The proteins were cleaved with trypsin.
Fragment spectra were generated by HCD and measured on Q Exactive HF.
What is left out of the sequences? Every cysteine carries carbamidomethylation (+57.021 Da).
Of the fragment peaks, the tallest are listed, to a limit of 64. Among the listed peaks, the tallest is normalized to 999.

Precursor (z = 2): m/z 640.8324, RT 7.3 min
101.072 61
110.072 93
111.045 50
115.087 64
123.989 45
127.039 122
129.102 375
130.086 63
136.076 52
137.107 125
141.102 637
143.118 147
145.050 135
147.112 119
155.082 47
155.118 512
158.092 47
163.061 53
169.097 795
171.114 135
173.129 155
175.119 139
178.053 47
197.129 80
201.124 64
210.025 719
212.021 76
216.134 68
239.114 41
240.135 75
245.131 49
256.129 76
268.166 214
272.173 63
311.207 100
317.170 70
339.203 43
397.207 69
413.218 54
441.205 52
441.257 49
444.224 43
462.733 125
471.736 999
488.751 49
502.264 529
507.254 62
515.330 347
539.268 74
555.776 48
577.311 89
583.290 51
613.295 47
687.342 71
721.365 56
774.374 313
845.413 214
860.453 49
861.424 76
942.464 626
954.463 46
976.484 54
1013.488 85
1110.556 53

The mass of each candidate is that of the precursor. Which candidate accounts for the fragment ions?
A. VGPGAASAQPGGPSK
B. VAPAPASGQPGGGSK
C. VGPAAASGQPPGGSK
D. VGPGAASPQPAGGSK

B.

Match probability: 99%
Ions assigned: 101.07 [Imm-Q] | 129.10 [y1-H2O] | 130.09 [y1-NH3] | 143.12 [a2] | 147.11 [y1] | 171.11 [b2] | 216.13 [y2-H2O] | 240.14 [int. APA] | 256.13 [int. PAS] | 268.17 [b3] | 311.21 [a4] | 339.20 [b4] | 462.73 [y11-H2O(2+)] | 471.74 [y11(2+)] | 502.26 [y6] | 507.25 [y12(2+)] | 555.78 [y13(2+)] | 613.30 [y7-NH3] | 687.34 [y8] | 774.37 [y9] | 845.41 [y10] | 942.46 [y11] | 1110.56 [y13]